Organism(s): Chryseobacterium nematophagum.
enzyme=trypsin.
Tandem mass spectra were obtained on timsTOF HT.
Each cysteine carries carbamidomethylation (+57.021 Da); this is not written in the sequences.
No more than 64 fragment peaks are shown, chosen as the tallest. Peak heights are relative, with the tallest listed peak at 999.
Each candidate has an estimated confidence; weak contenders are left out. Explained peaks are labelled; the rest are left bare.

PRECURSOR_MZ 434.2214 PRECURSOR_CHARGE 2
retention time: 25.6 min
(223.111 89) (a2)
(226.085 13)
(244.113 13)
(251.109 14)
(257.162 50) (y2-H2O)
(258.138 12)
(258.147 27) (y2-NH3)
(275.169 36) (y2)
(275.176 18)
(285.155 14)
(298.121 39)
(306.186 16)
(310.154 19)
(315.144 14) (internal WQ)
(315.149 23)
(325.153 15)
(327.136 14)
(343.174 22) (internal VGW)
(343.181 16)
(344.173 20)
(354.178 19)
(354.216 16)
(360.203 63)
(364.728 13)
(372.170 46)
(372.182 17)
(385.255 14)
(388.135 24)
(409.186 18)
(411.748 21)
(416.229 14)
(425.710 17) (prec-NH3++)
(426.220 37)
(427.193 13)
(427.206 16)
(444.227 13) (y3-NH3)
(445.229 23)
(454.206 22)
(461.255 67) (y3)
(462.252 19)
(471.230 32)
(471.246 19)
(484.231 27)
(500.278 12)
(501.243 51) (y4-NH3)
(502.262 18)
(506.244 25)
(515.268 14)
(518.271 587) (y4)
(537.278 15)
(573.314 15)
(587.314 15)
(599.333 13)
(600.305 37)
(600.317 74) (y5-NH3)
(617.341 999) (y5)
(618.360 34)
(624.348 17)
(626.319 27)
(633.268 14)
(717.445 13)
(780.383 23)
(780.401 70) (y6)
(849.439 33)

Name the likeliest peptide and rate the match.
SYVGWQK 99%

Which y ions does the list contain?
y2, y3, y4, y5 and y6.

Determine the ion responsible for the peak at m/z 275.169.
What appears at m/z 275.169 is y2, namely the last 2 residues (QK), charge 1+.